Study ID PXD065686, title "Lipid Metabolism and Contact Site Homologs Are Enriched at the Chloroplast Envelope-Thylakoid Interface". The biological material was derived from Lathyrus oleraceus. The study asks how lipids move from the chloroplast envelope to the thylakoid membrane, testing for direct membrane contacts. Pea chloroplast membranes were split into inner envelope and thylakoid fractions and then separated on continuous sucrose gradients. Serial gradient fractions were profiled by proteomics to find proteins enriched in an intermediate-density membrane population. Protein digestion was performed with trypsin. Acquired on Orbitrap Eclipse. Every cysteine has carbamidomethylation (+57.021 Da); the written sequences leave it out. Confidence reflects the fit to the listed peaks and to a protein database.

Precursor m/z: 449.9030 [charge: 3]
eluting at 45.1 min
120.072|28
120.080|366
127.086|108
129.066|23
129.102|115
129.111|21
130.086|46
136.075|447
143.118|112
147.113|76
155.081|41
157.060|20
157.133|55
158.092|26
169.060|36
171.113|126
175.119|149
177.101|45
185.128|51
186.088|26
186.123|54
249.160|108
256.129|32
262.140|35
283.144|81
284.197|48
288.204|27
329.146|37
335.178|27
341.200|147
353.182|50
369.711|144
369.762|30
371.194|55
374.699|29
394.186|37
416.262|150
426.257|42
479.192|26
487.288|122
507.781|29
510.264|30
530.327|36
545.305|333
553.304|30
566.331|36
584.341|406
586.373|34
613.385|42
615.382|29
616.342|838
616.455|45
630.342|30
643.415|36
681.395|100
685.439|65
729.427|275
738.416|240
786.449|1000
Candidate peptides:
- EGFYLGPPPKDK: confident, 99%
Chemical formula: C64H94N14O18
Monoisotopic mass: 1346.6871 Da
Precursor mass error: +0.1 ppm
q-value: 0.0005
Organism: Pisum sativum
Neutral mass: 1346.687 Da
Order not shown by the fragments: E1-F3, P9-K10
Explained peaks: imm(F) (120.080) | y1-H2O (129.102) | y1-NH3 (130.086) | imm(Y) (136.075) | y1 (147.113) | b2-H2O (169.060) | y2 (262.140) | y6^2+ (341.200) | y7^2+ (369.711) | y8^2+ (426.257) | b4-H2O (479.192) | y4 (487.288) | y9^2+ (507.781) | y5-H2O (566.331) | y5 (584.341) | y6 (681.395) | y7 (738.416)
Probably co-isolated: LGLAEQLR/2 at m/z 450.27, with b2 (171.113) | y1 (175.119) | b3 (284.197) | y2 (288.204) | y3 (416.262) | y4 (545.305) | y5 (616.342) | y6 (729.427) | y7 (786.449)